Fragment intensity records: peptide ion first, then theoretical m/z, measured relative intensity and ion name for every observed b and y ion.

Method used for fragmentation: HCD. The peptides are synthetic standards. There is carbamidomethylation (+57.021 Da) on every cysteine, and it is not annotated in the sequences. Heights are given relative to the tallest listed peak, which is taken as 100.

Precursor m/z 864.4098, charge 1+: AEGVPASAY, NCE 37
* 182.081 / 46% y1
* 201.087 / 66% b2
* 253.118 / 29% y2
* 258.108 / 100% b3
* 340.150 / 15% y3
* 357.177 / 4% b4
* 411.187 / 6% y4
* 508.240 / 47% y5

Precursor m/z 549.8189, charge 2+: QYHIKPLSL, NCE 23
* 110.071 / 4% immonium H
* 132.102 / 5% y1
* 219.134 / 31% y2
* 292.129 / 19% b2
* 404.258 / 100% y7(2+)
* 429.188 / 27% b3
* 429.271 / 40% y4
* 440.756 / 12% b7(2+)
* 484.272 / 34% b8(2+)
* 485.790 / 15% y8(2+)
* 542.272 / 16% b4
* 557.366 / 52% y5
* 670.450 / 37% y6
* 807.509 / 65% y7
* 880.504 / 17% b7
* 967.536 / 3% b8

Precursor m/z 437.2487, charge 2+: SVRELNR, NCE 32
* 175.119 / 100% y1
* 187.108 / 34% b2
* 289.162 / 12% y2
* 344.198 / 9% y5(2+)
* 402.246 / 26% y3
* 472.251 / 14% b4
* 531.289 / 49% y4
* 585.336 / 23% b5
* 699.378 / 48% b6

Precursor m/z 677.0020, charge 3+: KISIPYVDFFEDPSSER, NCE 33
* 175.119 / 15% y1
* 242.186 / 2% b2
* 270.181 / 1% b5(2+)
* 288.143 / 18% y5(2+)
* 304.162 / 2% y2
* 329.218 / 1% b3
* 345.656 / 3% y6(2+)
* 391.194 / 4% y3
* 410.178 / 1% y7(2+)
* 442.302 / 18% b4
* 478.226 / 10% y4
* 483.712 / 1% y8(2+)
* 532.295 / 2% b9(2+)
* 539.355 / 4% b5
* 575.278 / 100% y5
* 690.305 / 25% y6
* 702.419 / 11% b6
* 801.487 / 3% b7
* 819.348 / 26% y7
* 916.514 / 17% b8
* 966.416 / 13% y8
* 1063.582 / 6% b9
* 1113.485 / 3% y9
* 1228.512 / 4% y10

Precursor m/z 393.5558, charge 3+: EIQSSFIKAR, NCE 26
* 175.119 / 7% y1
* 187.629 / 2% y3(2+)
* 243.134 / 3% b2
* 244.171 / 6% y4(2+)
* 246.156 / 16% y2
* 317.705 / 28% y5(2+)
* 361.221 / 32% y6(2+)
* 374.251 / 52% y3
* 404.737 / 100% y7(2+)
* 468.767 / 26% y8(2+)
* 487.335 / 36% y4
* 525.309 / 2% y9(2+)
* 634.404 / 16% y5
* 721.436 / 15% y6
* 808.468 / 8% y7